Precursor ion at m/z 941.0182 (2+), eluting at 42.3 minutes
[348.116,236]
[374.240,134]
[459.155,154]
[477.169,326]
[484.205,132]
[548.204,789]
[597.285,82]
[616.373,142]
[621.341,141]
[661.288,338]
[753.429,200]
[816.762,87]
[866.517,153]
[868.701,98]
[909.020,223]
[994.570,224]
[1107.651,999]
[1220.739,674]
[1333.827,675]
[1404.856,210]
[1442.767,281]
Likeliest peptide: (+42.01)-SAM(+15.99)EALILQLHEIGAVK, 99%
Calculated monoisotopic mass: 1880.0077 Da | Intensity explained: 90% | Cleavages seen: 10 of 16 | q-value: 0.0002 | Observed mass: 1880.022 Da
Fragment matches: b3 = 348.116, y4 = 374.240, b4-H2O = 459.155, b4 = 477.169, b5-CH4SO = 484.205, b5 = 548.204, b6-CH4SO = 597.285, y6 = 616.373, b6 = 661.288, y7 = 753.429, y8 = 866.517, parent-CH4SO 2+ = 909.020, y9 = 994.570, y10 = 1107.651, y11 = 1220.739, y12 = 1333.827, y13 = 1404.856

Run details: Taxon: Arabidopsis thaliana. Recorded for this sample: material: rosette leaf, StrepTactin affinity eluate. The peptides result from digestion with trypsin. Instrument for these spectra: Q Exactive.